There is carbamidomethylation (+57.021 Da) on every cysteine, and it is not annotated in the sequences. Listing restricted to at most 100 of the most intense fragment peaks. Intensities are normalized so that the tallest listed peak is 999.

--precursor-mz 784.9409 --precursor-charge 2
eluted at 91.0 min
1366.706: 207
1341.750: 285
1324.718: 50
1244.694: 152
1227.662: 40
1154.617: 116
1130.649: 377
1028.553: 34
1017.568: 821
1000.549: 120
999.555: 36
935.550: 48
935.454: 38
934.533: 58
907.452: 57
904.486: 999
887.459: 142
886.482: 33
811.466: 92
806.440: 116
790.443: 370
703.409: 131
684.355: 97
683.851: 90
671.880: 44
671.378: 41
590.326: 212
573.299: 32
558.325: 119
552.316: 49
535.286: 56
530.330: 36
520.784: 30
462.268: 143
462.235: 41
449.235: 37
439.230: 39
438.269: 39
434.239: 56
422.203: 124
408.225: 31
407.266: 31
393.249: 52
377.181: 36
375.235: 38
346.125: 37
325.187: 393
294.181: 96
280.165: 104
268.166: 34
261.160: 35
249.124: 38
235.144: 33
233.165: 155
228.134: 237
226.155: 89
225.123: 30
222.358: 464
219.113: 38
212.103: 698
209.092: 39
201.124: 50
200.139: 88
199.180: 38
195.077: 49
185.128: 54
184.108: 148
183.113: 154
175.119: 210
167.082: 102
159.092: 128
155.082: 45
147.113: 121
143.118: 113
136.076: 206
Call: LNPNLLNSIQSSLR - 0.99
Chemical formula: C67H117N21O22
Calculated monoisotopic mass: 1567.8682 Da
Mass error: -0.6 ppm
Source protein: Delta(3)-Delta(2)-enoyl-CoA isomerase (KK1_027455, A0A151S7G8)
Precursor neutral mass: 1567.867 Da
Order not fixed by the main ion series: L1-N2, S12-L13
Peaks accounted for: y1 175.12, y3 375.24, y4 462.27, y5 590.33, y6 703.41, y7 790.44, y8 904.49, y9 1017.57, y10 1130.65, y11 1244.69, y12 1341.75, y12++ 671.38, b2 228.13, b3 325.19, b4 439.23, b5 552.32, y5-NH3 573.30, y8-H2O 886.48, y8-NH3 887.46, y9-H2O 999.56, y9-NH3 1000.55, y11-NH3 1227.66, y12-NH3 1324.72, b4-NH3 422.20, b5-NH3 535.29, a2 200.14, internal SI-H2O 183.11, internal NP-CO 184.11, internal SI 201.12, internal NP 212.10, internal PNLL 438.27, y12++ M+1 671.88

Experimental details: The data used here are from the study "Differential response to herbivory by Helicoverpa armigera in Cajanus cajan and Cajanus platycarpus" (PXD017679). The material is from Cajanus cajan. Recorded for this sample: material: leaf. Peptides were generated by digestion with trypsin. Source instrument: Q Exactive HF.